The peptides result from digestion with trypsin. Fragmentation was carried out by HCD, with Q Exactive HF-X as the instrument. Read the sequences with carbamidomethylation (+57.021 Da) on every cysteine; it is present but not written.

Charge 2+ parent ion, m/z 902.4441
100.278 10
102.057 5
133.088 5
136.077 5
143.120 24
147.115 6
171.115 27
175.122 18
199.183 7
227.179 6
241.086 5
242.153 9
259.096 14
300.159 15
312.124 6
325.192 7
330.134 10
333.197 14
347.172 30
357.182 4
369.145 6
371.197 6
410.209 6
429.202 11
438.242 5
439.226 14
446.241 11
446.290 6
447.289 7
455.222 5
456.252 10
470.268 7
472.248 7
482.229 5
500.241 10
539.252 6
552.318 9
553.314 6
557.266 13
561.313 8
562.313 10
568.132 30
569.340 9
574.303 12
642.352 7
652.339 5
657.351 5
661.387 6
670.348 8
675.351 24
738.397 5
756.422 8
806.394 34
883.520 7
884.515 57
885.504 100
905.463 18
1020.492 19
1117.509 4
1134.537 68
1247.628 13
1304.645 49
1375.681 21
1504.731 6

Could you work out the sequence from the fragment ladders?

The 2+ precursor ion, m/z 902.4441, has neutral mass 1802.874 Da.

y fragments, read from the C-terminus, starting with one water and one proton (19.018):
y1 175.122: +156.104 = R
y3 347.172: +172.050 = a gap (could be D + G, in either order)
y4 446.241: +99.069 = V
y5 574.303: +128.062 = Q
y6 675.351: +101.048 = T
y7 806.394: +131.043 = M
y8 905.463: +99.069 = V
y9 1020.492: +115.029 = D
y10 1134.537: +114.045 = N
y11 1247.628: +113.091 = L/I
y12 1304.645: +57.017 = G
y13 1375.681: +71.036 = A
y14 1504.731: +129.050 = E
Whole peptide (MH+) minus the last y ion: 299.15 = a gap (could be L/I + W, in either order)

The b ladder begins at 1.007 (a proton) and is read from the N-terminus:
b2 171.115: +170.108 = a gap (could be A + V, or G + L/I, in either order)
b3 300.159: +129.044 = E
b4 429.202: +129.043 = E
b5 500.241: +71.039 = A
b6 557.266: +57.025 = G
b7 670.348: +113.082 = L/I

So far the sequence reads (170.108 Da)EEAGLNDVMTQV(172.050 Da)R, with masses in place of the unread parts. L stands for leucine or isoleucine, which have the same mass.

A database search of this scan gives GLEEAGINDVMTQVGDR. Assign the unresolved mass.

GL weighs 170.106, for the gap of 170.108.
GD weighs 172.048, for the gap of 172.050.
Total: 1802.847 Da calculated, 1802.874 Da from the precursor.

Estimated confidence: near certain, 99%
Annotation: 102.057 (imm. E) | 143.120 (a2+) | 171.115 (b2+) | 175.122 (y1+) | 241.086 (int. EE-H2O) | 242.153 (int. AGI) | 259.096 (int. EE) | 300.159 (b3+) | 312.124 (int. EEA-H2O) | 330.134 (int. EEA) | 347.172 (y3+) | 371.197 (int. EAGI) | 429.202 (b4+) | 446.241 (y4+) | 472.248 (a5+) | 482.229 (b5-H2O+) | 500.241 (b5+) | 539.252 (b6-H2O+) | 557.266 (b6+) | 574.303 (y5+) | 642.352 (a7+) | 652.339 (b7-H2O+) | 670.348 (b7+) | 675.351 (y6+) | 806.394 (y7+) | 905.463 (y8+) | 1020.492 (y9+) | 1117.509 (y10-NH3+) | 1134.537 (y10+) | 1247.628 (y11+) | 1304.645 (y12+) | 1375.681 (y13+) | 1504.731 (y14+)